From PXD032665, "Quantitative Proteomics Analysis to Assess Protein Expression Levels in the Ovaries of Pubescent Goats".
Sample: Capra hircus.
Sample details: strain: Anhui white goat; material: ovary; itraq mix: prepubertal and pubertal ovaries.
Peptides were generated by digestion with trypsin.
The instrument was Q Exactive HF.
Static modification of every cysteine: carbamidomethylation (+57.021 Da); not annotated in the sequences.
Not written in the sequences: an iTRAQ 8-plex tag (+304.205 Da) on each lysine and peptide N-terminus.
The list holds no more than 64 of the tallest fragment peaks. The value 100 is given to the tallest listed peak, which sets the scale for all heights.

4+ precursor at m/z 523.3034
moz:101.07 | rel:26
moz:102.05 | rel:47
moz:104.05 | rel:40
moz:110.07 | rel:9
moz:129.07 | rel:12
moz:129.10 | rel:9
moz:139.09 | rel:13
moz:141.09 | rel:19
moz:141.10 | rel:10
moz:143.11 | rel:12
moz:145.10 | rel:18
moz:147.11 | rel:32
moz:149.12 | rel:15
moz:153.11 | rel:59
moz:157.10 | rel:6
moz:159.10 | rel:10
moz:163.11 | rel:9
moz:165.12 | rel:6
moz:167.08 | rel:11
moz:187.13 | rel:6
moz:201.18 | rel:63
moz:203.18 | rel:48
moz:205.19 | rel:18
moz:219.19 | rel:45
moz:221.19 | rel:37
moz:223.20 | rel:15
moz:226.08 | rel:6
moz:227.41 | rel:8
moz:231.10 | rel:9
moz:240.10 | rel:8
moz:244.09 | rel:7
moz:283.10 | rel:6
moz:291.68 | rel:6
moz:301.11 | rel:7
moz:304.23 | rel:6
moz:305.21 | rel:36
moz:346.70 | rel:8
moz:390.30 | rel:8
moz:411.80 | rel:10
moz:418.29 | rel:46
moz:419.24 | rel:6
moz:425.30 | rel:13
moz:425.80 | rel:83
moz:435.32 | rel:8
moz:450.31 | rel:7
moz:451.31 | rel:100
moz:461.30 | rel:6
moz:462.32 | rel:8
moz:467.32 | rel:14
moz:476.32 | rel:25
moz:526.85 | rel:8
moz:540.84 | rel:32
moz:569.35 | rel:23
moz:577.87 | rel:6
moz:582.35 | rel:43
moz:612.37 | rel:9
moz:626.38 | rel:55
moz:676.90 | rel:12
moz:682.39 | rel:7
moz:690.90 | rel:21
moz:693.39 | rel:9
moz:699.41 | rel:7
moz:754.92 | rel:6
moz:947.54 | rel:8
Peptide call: LKTEGNEQMK
Posterior probability: 99%
PTMs: only the fixed ones | Intensity explained: 50% | Bonds covered: 9 of 9 | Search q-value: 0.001 | Neutral mass: 2089.184 Da
Peak labels: y1 451.31, y2 582.35, y2^2+ 291.68, b1 418.29, b2^2+ 425.80, b3^2+ 476.32, b4^2+ 540.84, b5^2+ 569.35, b6^2+ 626.38, b7^2+ 690.90, b8^2+ 754.92, y3-17 693.39, b3-18^2+ 467.32, b7-17^2+ 682.39, a1 390.30, int NE-18 226.08, int NE 244.09, immonium Q 101.07, immonium E 102.05, immonium M 104.05, intact tag 305.21